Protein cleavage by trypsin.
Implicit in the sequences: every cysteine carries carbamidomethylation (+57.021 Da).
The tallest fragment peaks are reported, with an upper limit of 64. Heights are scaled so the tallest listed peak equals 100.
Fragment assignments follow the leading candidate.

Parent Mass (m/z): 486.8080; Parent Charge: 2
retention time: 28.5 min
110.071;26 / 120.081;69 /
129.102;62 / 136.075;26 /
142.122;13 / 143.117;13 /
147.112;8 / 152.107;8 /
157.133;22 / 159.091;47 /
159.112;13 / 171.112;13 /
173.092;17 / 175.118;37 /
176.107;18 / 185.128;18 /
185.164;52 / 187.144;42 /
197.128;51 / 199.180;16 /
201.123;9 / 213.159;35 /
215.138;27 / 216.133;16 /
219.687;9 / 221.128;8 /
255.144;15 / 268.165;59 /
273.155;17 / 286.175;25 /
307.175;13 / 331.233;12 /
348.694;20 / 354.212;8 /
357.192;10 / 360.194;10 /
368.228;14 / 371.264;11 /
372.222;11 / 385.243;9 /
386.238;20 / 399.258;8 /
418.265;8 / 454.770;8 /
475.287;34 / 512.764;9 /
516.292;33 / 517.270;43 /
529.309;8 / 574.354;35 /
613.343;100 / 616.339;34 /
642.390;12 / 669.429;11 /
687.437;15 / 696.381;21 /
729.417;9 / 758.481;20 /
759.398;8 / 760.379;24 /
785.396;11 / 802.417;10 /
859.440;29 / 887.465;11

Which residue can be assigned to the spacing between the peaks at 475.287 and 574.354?
Between the peaks lies a gap of 99.067, matching valine (V), for which the residue mass is 99.068.

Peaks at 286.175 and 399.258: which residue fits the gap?
A difference of 113.083 is observed; it matches leucine or isoleucine (L/I), residue mass 113.084.

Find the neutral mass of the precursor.
971.601 Da = 2 × (m/z − 1.00728).

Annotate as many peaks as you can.
* 331.233 = y3 +KLA
* 418.265 = y4 +S
* 475.287 = y5 +G
* 574.354 = y6 +V
* 687.437 = y7 +L
* 758.481 = y8 +A
* 215.138 = b2 +LT
* 286.175 = b3 +A
* 399.258 = b4 +L
* 185.128 = y2-H2O
* 669.429 = y7-H2O
* 197.128 = b2-H2O
* 268.165 = b3-H2O
* 187.144 = a2
* 371.264 = a4
* 255.144 = int. GSK-H2O
* 273.155 = int. GSK
* 372.222 = int. VGSK
* 385.243 = int. TALV
* 386.238 = int. GSKL

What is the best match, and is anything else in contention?
LTALVGSKLA
Confidence: 0.99

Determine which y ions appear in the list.
y3, y4, y5, y6, y7 and y8.

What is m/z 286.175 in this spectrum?
Ion: b3. m/z: 286.175. Corresponds to the first 3 residues (LTA), charge 1+.